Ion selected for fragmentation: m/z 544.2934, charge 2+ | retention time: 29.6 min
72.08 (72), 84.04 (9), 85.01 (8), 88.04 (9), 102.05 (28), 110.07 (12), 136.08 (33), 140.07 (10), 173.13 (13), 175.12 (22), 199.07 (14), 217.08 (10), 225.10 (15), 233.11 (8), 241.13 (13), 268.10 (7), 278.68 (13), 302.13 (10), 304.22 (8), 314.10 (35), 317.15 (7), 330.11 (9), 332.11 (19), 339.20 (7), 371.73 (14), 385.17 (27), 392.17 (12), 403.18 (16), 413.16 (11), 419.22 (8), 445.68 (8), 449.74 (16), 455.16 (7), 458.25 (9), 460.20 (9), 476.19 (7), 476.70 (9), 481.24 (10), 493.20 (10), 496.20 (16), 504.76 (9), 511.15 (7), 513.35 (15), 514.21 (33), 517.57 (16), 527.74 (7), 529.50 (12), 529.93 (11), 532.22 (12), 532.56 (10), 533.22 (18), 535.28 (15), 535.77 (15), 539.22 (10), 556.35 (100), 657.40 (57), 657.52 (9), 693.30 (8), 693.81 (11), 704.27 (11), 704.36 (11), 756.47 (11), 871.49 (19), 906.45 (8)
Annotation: Imm-V at 72.08 | Imm-E-H2O at 84.04 | Imm-D at 88.04 | a1 at 102.05 | y1 at 175.12 | b2-H2O at 199.07 | b2 at 217.08 | y4^2 at 278.68 | internal-SDV at 302.13 | b3-H2O at 314.10 | b3 at 332.11 | internal-SDVT at 403.18 | b4-H2O at 413.16 | b5-H2O at 514.21 | b5 at 532.22 | precursor-H2O^2 at 535.28 | precursor-NH3^2 at 535.77 | y4 at 556.35 | y5 at 657.40 | y6 at 756.47 | y7 at 871.49
Best match: ESDVTPLK(carb)R, 90%
Mods: carbamylation on K8; Molecular formula: C45H78N14O17; Theoretical neutral mass: 1086.5669 Da; Precursor error: +4.9 ppm; Matched intensity: 52%; Backbone bonds with an ion: 5 of 8; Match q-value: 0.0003; Taxon: Haloferax mediterranei; Order not fixed by the main ion series: E1-S2, P6-K8

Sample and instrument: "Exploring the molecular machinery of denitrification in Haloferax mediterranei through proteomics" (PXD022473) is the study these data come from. Organism of origin: Haloferax mediterranei ATCC 33500. Conditions of this sample: strain: R-4 (ATCC 33500); material: membrane fraction (detergent micelles); genotype: wild type; treatment: anaerobic with 50 mM nitrate (denitrifying); time: 6 days anaerobic incubation; medium: 20% salt water with 0.5% yeast extract; extract: Triton X-100 solubilised membrane proteins; method: reversed-phase peptide LC, positive ESI QTOF, Auto MS/MS. Enzyme used for proteolysis: trypsin. The peptide ions were fragmented by CID.